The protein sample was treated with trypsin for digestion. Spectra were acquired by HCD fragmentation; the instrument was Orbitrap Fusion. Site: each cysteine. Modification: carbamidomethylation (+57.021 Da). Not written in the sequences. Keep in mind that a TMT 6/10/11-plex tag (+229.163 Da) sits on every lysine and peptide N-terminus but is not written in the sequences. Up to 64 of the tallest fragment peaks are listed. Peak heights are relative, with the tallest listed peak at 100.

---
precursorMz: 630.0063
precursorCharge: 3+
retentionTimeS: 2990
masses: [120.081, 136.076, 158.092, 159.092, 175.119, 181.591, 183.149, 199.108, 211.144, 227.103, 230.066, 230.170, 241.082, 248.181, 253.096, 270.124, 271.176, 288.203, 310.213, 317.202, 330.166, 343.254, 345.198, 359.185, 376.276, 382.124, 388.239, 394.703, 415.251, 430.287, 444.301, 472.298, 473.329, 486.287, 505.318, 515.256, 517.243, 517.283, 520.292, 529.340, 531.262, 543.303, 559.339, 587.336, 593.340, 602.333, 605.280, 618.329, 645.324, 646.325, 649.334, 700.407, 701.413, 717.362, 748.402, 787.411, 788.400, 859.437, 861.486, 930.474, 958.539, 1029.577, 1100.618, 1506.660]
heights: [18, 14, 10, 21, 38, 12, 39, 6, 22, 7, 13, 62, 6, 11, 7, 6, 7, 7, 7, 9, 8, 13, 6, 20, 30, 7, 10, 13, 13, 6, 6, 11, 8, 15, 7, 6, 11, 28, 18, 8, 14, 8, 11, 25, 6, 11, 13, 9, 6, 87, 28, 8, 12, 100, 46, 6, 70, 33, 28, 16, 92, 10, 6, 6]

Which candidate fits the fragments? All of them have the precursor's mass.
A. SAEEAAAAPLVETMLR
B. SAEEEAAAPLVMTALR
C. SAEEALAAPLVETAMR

A, namely SAEEAAAAPLVETMLR.

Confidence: 99%
Annotated peaks: y1-NH3+ = 158.092, y1+ = 175.119, internal PL-CO = 183.149, internal PL = 211.144, cleaved tag = 230.170, y2-NH3+ = 271.176, y2+ = 288.203, internal PLV = 310.213, b1+ = 317.202, internal VET = 330.166, b2+ = 388.239, b3+ = 517.283, y4+ = 520.292, a4+ = 618.329, b4+ = 646.325, y5+ = 649.334, b5+ = 717.362, y6+ = 748.402, b6+ = 788.400, b7+ = 859.437, y7+ = 861.486, b8+ = 930.474, y8+ = 958.539, y9+ = 1029.577, y10+ = 1100.618